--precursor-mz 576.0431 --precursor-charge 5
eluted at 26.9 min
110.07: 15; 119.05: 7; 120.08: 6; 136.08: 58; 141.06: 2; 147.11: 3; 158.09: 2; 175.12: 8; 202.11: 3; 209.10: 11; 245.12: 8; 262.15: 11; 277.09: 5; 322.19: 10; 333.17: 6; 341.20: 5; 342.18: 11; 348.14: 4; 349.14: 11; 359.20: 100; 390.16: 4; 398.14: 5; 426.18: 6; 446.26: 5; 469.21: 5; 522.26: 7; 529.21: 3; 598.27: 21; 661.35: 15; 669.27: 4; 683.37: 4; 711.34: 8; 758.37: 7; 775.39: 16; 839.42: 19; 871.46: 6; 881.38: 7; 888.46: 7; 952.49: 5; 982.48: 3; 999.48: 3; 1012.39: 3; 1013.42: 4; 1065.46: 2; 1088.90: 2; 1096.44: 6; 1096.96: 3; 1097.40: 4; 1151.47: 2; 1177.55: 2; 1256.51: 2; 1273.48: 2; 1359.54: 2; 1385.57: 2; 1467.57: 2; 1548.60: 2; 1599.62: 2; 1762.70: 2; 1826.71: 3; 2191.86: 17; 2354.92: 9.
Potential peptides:
* NNHYDGAMNFM[+15.9949]HRDEEVDYYPSR (45%)
* NNHYDGAM[+15.9949]NFMHRDEEVDYYPSR (45%)
What each peak is (top candidate):
110.07: 15 immonium H; 119.05: 7 ?; 120.08: 6 ?; 136.08: 58 immonium Y; 141.06: 2 ?; 147.11: 3 ?; 158.09: 2 ?; 175.12: 8 y1+; 202.11: 3 ?; 209.10: 11 ?; 245.12: 8 y2-NH3+; 262.15: 11 y2+; 277.09: 5 ?; 322.19: 10 ?; 333.17: 6 ?; 341.20: 5 ?; 342.18: 11 y3-NH3+; 348.14: 4 b3-H2O+; 349.14: 11 ?; 359.20: 100 y3+; 390.16: 4 ?; 398.14: 5 ?; 426.18: 6 ?; 446.26: 5 ?; 469.21: 5 ?; 522.26: 7 y4+; 529.21: 3 b4+; 598.27: 21 ?; 661.35: 15 ?; 669.27: 4 ?; 683.37: 4 ?; 711.34: 8 ?; 758.37: 7 ?; 775.39: 16 ?; 839.42: 19 ?; 871.46: 6 ?; 881.38: 7 ?; 888.46: 7 ?; 952.49: 5 ?; 982.48: 3 ?; 999.48: 3 ?; 1012.39: 3 ?; 1013.42: 4 ?; 1065.46: 2 ?; 1088.90: 2 ?; 1096.44: 6 b18++; 1096.96: 3 ?; 1097.40: 4 ?; 1151.47: 2 ?; 1177.55: 2 ?; 1256.51: 2 ?; 1273.48: 2 ?; 1359.54: 2 ?; 1385.57: 2 ?; 1467.57: 2 ?; 1548.60: 2 ?; 1599.62: 2 ?; 1762.70: 2 ?; 1826.71: 3 ?; 2191.86: 17 b18+; 2354.92: 9 b19+.

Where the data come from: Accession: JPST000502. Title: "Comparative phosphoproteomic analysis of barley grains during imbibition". Conditions of this sample: organism: Hordeum vulgare; strain: Golden Promise; material: embryo; extract: phosphopeptide enrichment (HAMMOC, titania). The proteins had been digested by trypsin. Tandem mass spectra were obtained on TripleTOF 5600.